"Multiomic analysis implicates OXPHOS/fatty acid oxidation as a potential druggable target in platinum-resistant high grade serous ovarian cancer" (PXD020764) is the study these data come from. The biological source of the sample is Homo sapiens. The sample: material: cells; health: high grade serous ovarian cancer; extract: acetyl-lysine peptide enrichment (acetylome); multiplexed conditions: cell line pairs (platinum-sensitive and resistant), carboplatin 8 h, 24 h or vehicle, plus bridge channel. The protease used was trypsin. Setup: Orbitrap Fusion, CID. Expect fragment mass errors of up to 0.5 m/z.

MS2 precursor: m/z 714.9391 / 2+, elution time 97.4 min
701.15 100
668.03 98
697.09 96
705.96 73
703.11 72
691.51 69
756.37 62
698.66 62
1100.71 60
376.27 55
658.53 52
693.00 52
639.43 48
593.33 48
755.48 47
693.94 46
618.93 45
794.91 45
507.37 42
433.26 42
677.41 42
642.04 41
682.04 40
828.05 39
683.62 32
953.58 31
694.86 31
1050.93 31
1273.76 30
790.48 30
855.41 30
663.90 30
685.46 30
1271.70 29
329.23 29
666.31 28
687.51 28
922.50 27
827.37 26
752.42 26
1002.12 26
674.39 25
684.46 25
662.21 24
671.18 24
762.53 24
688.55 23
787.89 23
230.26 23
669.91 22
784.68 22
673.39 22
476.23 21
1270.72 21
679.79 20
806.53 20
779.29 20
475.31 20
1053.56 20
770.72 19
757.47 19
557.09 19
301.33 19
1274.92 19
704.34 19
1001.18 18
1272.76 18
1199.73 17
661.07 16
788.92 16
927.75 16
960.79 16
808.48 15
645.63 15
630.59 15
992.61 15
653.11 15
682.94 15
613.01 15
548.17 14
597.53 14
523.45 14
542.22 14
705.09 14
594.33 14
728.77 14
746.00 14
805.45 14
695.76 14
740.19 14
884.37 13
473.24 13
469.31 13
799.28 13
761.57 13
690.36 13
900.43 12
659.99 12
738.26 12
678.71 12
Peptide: (+229.16)-VFYLK(+42.01)MK(+229.16) - 90%
Formula: C64[13C]8H115N11[15N]2O14S
Precursor error: +1.4 ppm
Bond coverage: 6 of 6
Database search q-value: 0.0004
Observed mass: 1427.864 Da
Order not shown by the fragments: none
Explained peaks: 301.33 a1, 329.23 b1, 376.27 y1, 476.23 b2, 507.37 y2, 639.43 b3, 677.41 y3, 705.96 precursor-H2O^2+, 752.42 b4, 790.48 y4, 953.58 y5, 1053.56 b6, 1100.71 y6